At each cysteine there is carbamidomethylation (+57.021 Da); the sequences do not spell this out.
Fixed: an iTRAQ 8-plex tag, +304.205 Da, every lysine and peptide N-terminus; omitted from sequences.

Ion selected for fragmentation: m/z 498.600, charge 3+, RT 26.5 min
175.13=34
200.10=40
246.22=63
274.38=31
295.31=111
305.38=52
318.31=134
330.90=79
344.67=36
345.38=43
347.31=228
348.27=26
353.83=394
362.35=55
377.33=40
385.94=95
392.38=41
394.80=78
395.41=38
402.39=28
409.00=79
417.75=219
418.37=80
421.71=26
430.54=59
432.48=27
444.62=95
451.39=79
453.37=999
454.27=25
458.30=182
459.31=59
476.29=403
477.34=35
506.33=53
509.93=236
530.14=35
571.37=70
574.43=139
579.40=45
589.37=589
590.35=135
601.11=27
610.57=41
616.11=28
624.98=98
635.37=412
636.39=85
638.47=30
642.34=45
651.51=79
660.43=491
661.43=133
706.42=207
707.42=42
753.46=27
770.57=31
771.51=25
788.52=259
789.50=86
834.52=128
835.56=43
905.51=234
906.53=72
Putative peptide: SNEAQAIETAR (confidence 0.99)
Theoretical neutral mass: 1492.7788 Da; Matched intensity: 82%; Neutral mass: 1492.778 Da; Residues the ladder does not order: none
Peak identities:
| m/z | ion |
|---|---|
| 175.13 | y1 +R |
| 246.22 | y2 +A |
| 347.31 | y3 +T |
| 476.29 | y4 +E |
| 589.37 | y5 +I |
| 295.31 | y5^2 |
| 330.90 | y6^2 +A |
| 788.52 | y7 +Q |
| 394.80 | y7^2 |
| 392.38 | b1 +S |
| 506.33 | b2 +N |
| 635.37 | b3 +E |
| 318.31 | b3^2 |
| 706.42 | b4 +A |
| 353.83 | b4^2 |
| 834.52 | b5 +Q |
| 417.75 | b5^2 |
| 905.51 | b6 +A |
| 453.37 | b6^2 |
| 509.93 | b7^2 +I |
| 574.43 | b8^2 +E |
| 624.98 | b9^2 +T |
| 458.30 | y4-H2O |
| 571.37 | y5-H2O |
| 385.94 | y7-H2O^2 |
| 660.43 | y6 or b10^2 |
| 477.34 | y4 13C |
| 590.35 | y5 13C |
| 636.39 | b3 13C |
| 707.42 | b4 13C |
| 789.50 | y7 13C |
| 835.56 | b5 13C |
| 906.53 | b6 13C |

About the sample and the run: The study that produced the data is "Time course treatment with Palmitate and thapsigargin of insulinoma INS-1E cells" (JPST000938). Species sampled: Rattus rattus. The peptides result from digestion with trypsin. MS/MS on LTQ Orbitrap Velos, fragmentation by CID. Fragment m/z values are accurate only to about 0.5.